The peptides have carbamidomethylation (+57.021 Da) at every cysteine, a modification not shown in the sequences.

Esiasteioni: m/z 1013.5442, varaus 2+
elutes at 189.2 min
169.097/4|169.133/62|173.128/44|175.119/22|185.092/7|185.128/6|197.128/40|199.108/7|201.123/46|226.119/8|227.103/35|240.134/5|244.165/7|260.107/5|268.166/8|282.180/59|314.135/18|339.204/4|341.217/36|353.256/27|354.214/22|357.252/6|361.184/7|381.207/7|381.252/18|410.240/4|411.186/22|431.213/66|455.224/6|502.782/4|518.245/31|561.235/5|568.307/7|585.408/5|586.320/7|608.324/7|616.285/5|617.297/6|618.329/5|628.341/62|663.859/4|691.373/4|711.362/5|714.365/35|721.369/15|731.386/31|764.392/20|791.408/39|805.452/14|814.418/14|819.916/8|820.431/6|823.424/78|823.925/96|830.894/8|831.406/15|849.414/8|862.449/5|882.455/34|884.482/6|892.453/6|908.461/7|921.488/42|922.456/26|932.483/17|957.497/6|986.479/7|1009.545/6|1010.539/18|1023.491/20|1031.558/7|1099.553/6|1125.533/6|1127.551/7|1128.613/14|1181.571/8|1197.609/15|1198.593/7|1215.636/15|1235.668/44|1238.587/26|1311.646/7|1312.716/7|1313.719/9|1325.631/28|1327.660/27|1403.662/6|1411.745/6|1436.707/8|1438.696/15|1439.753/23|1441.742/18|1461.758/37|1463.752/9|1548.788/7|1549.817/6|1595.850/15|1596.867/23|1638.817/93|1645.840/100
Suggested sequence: LAPVPSPEPQKPAPVSPESV - 99%
Molecular formula: C92H148N22O29 | Share of listed intensity explained: 42% | Neutral mass: 2025.074 Da | Stretches of unproven order: L1-A2, P7-E8, P9-K11, P12-A13, P14-V15, P17-V20
Peak identities:
ion	m/z
b2	185.128
int. APV	268.166
b3	282.180
int. SPE	314.135
a4	353.256
int. PQK	354.214
b4	381.252
int. PSPE	411.186
y4	431.213
y5	518.245
y12^2	618.329
y7	714.365
y14^2	731.386
y16-H2O^2	814.418
y16^2	823.424
y16^2 isotope	823.925
y9	882.455
y18^2	921.488
y12	1235.668
b13	1312.716
b13 isotope	1313.719
y14	1461.758
y15	1548.788
y16	1645.840

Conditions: The sample originates from Homo sapiens. The sample: material: peripheral blood mononuclear cell nuclear extract; treatment: none (nuclear proteome); extract: nuclear extract, FASP digest; method: label-free, SAX fractionation; fraction: SAX pH 11. Fragmentation mode: HCD.